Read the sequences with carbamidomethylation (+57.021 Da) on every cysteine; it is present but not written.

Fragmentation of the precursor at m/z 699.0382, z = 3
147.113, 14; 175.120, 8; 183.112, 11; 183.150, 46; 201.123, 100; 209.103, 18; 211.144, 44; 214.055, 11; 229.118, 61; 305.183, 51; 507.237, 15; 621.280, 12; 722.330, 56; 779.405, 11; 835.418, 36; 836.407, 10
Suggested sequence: VEGVSVHAIGTPLITNSDGTK
Match confidence: very likely
Modified residues: none | Chemical formula: C90H151N25O32 | Calculated mass: 2094.0957 Da | Matched intensity: 92% | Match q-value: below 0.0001 | Protein match: Tyrosine--tRNA ligase (tyrS, A0A2T7WWG8) | Protein positions: 230-250 | Residues whose order the peaks leave open: V1-E2, G3-A8, I9-L13, S17-D18, G19-T20
Peak identities: 147.113: y1+ | 305.183: y3+ | 507.237: y5+ | 621.280: y6+ | 722.330: y7+ | 835.418: y8+ | 229.118: b2+ | 779.405: b8+ | 201.123: a2+ | 183.150: internal PL-CO | 209.103: internal HA | 211.144: internal PL

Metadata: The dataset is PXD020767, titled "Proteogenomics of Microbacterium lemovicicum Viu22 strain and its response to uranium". The sample was taken from Microbacterium sp. LEw-1055. Conditions of this sample: strain: Viu22. Proteins were digested with trypsin. Mass spectrometer used: Q Exactive HF.